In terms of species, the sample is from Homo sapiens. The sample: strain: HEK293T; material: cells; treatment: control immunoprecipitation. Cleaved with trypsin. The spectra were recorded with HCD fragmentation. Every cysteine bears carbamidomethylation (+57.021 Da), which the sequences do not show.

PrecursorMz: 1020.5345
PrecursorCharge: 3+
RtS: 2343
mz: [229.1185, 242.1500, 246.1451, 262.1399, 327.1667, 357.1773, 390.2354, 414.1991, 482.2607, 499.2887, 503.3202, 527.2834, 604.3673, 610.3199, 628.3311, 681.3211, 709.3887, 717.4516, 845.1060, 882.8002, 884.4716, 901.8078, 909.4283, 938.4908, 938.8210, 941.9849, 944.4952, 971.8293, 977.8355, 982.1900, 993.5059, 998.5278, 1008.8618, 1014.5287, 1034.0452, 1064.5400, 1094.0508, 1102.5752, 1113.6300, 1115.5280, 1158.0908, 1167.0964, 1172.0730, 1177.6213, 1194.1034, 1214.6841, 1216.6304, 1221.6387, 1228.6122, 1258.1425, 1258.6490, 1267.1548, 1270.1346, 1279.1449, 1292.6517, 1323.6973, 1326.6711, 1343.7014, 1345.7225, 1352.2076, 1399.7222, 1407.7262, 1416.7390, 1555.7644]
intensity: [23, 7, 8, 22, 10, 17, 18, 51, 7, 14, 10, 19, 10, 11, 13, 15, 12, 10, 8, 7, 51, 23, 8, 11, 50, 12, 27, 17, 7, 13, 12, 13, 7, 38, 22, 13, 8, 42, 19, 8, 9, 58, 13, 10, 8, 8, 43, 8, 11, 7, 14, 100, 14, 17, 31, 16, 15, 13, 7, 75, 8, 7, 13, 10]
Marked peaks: 262.1399 [y2], 390.2354 [y3], 503.3202 [y4], 604.3673 [y5], 717.4516 [y6], 884.4716 [y15^2+], 941.9849 [y16^2+], 998.5278 [y17^2+], 1034.0452 [y18^2+], 1102.5752 [y19^2+], 1167.0964 [y20^2+], 1216.6304 [y21^2+], 1267.1548 [y22^2+], 1323.6973 [y23^2+], 1352.2076 [y24^2+], 901.8078 [y24^3+], 944.4952 [y25^3+], 982.1900 [y26^3+], 229.1185 [b2], 357.1773 [b3], 414.1991 [b4], 527.2834 [b5], 628.3311 [b6], 993.5059 [b9], 1064.5400 [b10], 1177.6213 [b11], 1292.6517 [b12], 1115.5280 [b20^2+], 1172.0730 [b21^2+], 1228.6122 [b22^2+], 1279.1449 [b23^2+], 1399.7222 [b25^2+], 1158.0908 [y20-H2O^2+], 1258.1425 [y22-H2O^2+], 1258.6490 [y22-NH3^2+], 1343.7014 [y24-NH3^2+], 1407.7262 [y25-NH3^2+], 610.3199 [b6-H2O], 709.3887 [b7-H2O], 1270.1346 [b23-H2O^2+], 1326.6711 [b24-H2O^2+], 499.2887 [a5], 1014.5287 [precursor-H2O^3+], 242.1500 [internal-LQ]
Candidates, best first:
  DLQGLTVEHAIDSFREGETMILTLKDK, 99%
Modifications: none
Monoisotopic mass: 3058.5645 Da
Precursor mass error: +5.6 ppm
Protein: U4/U6.U5 tri-snRNP-associated protein 1 (SART1, O43290)
Species: Homo sapiens
Observed mass: 3058.582 Da
Order not shown by the fragments: S13-M20, D26-K27